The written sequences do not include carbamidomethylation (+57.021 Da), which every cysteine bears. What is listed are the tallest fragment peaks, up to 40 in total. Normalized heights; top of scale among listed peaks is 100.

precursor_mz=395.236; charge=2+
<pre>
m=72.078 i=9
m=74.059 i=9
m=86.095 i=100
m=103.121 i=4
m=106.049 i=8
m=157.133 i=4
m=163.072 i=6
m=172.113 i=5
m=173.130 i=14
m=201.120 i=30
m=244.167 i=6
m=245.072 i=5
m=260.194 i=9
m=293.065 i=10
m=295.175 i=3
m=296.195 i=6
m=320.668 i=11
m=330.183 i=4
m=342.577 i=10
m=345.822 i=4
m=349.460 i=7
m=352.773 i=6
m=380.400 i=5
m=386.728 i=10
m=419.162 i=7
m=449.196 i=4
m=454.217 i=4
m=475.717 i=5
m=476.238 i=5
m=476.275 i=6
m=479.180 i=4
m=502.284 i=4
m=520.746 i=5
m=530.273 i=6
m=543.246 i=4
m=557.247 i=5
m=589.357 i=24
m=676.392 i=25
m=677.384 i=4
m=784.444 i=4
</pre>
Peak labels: immonium T 74.06, immonium L/I 86.10, a2 173.13, b2 201.12, y2 260.19, b3-H2O 296.20, y6-NH3²⁺ 330.18, precursor-NH3²⁺ 386.73, y4 476.28, a5 502.28, b5 530.27, y5 589.36, y6 676.39
Peptide candidates:
  LSLTDIK [75%]

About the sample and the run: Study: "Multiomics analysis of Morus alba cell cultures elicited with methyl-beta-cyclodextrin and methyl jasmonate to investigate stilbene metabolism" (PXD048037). The sample was sourced from Morus alba. Recorded for this sample: material: suspension culture cells; extract: total protein, phenol extraction, tryptic digest. The protease here was trypsin. Data were collected with CID fragmentation on 6550 iFunnel Q-TOF LC/MS.